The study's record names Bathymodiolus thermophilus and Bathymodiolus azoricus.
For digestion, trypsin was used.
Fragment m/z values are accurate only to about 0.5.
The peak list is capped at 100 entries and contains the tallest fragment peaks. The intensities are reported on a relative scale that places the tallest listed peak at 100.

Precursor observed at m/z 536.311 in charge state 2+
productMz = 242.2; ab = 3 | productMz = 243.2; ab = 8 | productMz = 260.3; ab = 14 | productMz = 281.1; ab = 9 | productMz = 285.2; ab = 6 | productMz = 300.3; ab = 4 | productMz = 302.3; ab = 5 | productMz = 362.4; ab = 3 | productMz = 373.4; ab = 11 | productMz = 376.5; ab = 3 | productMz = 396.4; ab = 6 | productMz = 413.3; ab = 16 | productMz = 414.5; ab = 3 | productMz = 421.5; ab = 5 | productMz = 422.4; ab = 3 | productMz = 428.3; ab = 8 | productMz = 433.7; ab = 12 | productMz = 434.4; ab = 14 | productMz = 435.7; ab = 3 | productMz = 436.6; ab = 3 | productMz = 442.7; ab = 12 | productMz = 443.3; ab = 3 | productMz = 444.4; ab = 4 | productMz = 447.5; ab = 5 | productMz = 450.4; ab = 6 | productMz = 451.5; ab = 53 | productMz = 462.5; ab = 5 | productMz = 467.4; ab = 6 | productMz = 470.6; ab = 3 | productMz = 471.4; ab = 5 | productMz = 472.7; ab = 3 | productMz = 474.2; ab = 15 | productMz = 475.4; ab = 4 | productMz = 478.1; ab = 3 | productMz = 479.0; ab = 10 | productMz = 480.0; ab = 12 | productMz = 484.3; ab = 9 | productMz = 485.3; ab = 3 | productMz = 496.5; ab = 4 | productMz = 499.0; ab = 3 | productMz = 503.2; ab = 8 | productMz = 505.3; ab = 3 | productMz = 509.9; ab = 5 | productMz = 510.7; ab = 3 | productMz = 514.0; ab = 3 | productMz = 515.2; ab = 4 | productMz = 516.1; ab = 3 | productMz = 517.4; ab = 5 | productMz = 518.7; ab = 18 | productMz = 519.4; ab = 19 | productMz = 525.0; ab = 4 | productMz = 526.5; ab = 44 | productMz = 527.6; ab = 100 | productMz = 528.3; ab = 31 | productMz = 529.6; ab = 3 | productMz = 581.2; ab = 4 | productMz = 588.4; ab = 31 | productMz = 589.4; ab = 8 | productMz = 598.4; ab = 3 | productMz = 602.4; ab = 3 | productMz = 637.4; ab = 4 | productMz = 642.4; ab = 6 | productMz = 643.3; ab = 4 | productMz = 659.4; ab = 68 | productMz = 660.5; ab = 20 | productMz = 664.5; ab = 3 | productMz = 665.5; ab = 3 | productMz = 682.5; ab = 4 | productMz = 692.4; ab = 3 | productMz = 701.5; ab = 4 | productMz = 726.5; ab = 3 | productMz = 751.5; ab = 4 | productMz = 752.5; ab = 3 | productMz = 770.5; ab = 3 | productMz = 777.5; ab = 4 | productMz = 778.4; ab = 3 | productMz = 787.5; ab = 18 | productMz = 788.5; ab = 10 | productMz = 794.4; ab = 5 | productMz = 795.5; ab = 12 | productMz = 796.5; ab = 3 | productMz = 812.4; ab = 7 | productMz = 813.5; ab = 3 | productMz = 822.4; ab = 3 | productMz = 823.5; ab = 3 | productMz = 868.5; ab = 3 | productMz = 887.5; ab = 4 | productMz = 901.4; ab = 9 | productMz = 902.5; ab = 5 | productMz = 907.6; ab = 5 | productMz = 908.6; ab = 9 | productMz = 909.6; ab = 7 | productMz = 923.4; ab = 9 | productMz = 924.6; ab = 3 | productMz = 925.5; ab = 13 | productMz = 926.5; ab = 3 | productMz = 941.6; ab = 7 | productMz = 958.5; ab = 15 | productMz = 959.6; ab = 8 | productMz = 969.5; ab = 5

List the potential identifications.
LGNQANTILK (99%)

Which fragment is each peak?
242.2 [y2-H2O], 243.2 [y2-NH3], 260.3 [y2], 285.2 [b3], 373.4 [y3], 413.3 [b4], 414.5 [b4 isotope], 451.5 [y8++], 474.2 [y4], 475.4 [y4 isotope], 480.0 [y9++], 484.3 [b5], 485.3 [b5 isotope], 527.6 [precursor-H2O++], 528.3 [precursor-NH3++], 581.2 [b6-NH3], 588.4 [y5], 589.4 [y5 isotope], 642.4 [y6-NH3], 659.4 [y6], 660.5 [y6 isotope], 770.5 [y7-NH3], 787.5 [y7], 788.5 [y7 isotope], 794.4 [b8-H2O], 795.5 [b8-NH3], 796.5 [b8-NH3 isotope], 812.4 [b8], 813.5 [b8 isotope], 901.4 [y8], 902.5 [y8 isotope], 907.6 [b9-H2O], 908.6 [b9-NH3], 925.5 [b9], 926.5 [b9 isotope], 958.5 [y9], 959.6 [y9 isotope]

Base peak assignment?
Assignment for m/z 527.6: precursor-H2O++, i.e. the whole peptide after loss of water.

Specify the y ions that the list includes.
y2, y3, y4, y5, y6, y7, y8 and y9.

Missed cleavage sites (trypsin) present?
Count: 0.

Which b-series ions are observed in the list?
b3, b4, b5, b8 and b9.